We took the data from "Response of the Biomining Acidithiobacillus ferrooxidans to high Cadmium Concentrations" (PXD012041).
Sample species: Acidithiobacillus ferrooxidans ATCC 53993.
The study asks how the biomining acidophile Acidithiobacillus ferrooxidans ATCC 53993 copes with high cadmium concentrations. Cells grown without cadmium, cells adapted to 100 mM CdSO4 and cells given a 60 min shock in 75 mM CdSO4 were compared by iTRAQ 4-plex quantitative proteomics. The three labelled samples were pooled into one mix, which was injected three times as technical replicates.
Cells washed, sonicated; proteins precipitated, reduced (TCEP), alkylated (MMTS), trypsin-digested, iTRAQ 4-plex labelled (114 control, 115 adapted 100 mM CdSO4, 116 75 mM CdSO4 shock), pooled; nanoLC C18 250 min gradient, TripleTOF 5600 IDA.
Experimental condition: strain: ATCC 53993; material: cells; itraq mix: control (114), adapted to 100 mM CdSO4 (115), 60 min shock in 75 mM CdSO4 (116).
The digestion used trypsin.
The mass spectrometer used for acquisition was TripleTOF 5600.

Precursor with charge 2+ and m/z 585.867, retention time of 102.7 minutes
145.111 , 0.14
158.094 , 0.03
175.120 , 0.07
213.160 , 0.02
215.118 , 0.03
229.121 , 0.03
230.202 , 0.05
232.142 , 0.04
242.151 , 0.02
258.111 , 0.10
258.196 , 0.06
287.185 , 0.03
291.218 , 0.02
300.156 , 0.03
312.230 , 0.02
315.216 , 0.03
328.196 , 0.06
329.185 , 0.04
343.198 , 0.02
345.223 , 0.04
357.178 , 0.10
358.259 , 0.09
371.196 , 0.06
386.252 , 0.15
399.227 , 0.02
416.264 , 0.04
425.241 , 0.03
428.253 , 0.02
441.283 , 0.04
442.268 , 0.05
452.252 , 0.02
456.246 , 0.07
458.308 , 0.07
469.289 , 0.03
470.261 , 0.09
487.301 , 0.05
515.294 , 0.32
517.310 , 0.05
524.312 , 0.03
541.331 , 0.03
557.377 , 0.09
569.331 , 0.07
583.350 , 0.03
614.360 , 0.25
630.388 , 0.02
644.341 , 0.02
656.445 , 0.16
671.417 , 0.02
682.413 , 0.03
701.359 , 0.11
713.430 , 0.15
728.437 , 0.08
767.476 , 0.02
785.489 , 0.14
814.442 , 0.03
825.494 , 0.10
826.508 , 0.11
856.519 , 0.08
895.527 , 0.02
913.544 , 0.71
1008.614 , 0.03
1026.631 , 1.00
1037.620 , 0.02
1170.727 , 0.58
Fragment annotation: 158.094 [y1-NH3], 175.120 [y1], 213.160 [int VL], 215.118 [y2-NH3], 230.202 [a1], 232.142 [y2], 258.196 [b1], 300.156 [int AEV], 312.230 [int VVL], 315.216 [b2], 328.196 [y3-NH3], 345.223 [y3], 357.178 [int GAEV], 358.259 [a3], 386.252 [b3], 399.227 [int AEVV], 441.283 [y4-NH3], 458.308 [y4], 487.301 [a4], 515.294 [b4], 557.377 [y5], 614.360 [b5], 656.445 [y6], 713.430 [b6], 767.476 [y7-H2O], 785.489 [y7], 826.508 [b7], 856.519 [y8], 895.527 [y9-H2O], 913.544 [y9], 1170.727 [precursor]
Plausible peptides:
#1 [+144.1021]-LGAEVVLLGR [very high]
Modified residues: an iTRAQ 4-plex tag on the N-terminus
Elemental formula: C50[13C]3H95N14[15N]O14
Calculated monoisotopic mass: 1169.7254 Da
Backbone bonds with an ion: 9 of 9
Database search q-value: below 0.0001
Observed mass: 1169.719 Da
Order not fixed by the main ion series: none